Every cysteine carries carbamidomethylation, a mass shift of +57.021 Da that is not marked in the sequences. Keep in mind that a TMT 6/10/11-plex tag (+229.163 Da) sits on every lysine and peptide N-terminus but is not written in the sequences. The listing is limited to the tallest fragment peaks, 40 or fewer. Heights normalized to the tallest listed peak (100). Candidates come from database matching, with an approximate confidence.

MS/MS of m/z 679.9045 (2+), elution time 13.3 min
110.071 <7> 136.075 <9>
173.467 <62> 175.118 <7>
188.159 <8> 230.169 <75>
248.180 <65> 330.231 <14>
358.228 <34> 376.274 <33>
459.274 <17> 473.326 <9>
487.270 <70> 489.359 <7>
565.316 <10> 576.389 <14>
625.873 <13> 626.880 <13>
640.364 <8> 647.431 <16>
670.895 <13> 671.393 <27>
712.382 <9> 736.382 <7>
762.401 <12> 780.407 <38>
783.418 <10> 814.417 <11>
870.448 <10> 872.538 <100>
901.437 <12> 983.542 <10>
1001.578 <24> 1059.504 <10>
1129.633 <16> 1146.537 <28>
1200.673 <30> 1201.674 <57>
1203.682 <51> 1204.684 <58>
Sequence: QEPQASLK, 99%
Modifications: only the fixed ones; Intensity explained: 47%; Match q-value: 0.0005; Taxon: Chaetomium thermophilum; Stretches of unproven order: P3-Q4
Peak assignments: 376.274: y1, 489.359: y2, 576.389: y3, 647.431: y4, 872.538: y6, 1001.578: y7, 358.228: b1, 487.270: b2, 712.382: b4, 783.418: b5, 870.448: b6, 983.542: b7, 330.231: a1, 459.274: a2, 670.895: precursor-H2O^2, 671.393: precursor-NH3^2, 230.169: intact tag

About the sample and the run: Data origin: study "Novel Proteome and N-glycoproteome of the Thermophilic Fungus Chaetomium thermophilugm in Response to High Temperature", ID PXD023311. The sample analysed here came from Thermochaetoides thermophila. Conditions of this sample: strain: CGMCC 3.17990; material: mycelium; medium: CCM medium; time: 3 days growth; temperature: 30, 50 and 55 °C mixed in one TMT set; fraction: 16. The proteins were cleaved with trypsin. Instrument used: Q Exactive Plus. Fragmentation used: HCD.